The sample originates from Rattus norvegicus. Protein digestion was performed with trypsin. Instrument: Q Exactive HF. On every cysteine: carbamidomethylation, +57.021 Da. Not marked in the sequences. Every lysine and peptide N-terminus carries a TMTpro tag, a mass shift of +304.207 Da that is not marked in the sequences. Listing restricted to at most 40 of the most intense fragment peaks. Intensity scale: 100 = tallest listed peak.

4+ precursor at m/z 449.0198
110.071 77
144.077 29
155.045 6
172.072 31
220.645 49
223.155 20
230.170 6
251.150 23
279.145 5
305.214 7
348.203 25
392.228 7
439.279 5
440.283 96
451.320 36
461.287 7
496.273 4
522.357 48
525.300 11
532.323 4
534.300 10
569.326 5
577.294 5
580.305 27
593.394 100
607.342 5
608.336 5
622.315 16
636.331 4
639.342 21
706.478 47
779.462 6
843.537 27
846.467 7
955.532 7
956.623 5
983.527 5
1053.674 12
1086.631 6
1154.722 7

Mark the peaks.
y1 +K = 451.320 | y2 +A = 522.357 | y3 +A = 593.394 | y4 +I = 706.478 | y5 +H = 843.537 | y6 +L = 956.623 | y7 +P = 1053.674 | y8 +T = 1154.722 | b3 +NGY = 639.342 | b3-NH3 = 622.315 | int LH-CO = 223.155 | int LH = 251.150 | int PLH = 348.203 | int PLHI = 461.287 | int PLHIA = 532.323 | imm H = 110.071 | whole tag = 305.214

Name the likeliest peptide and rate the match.
NGYTPLHIAAK - 99%

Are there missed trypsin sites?
No missed cleavages.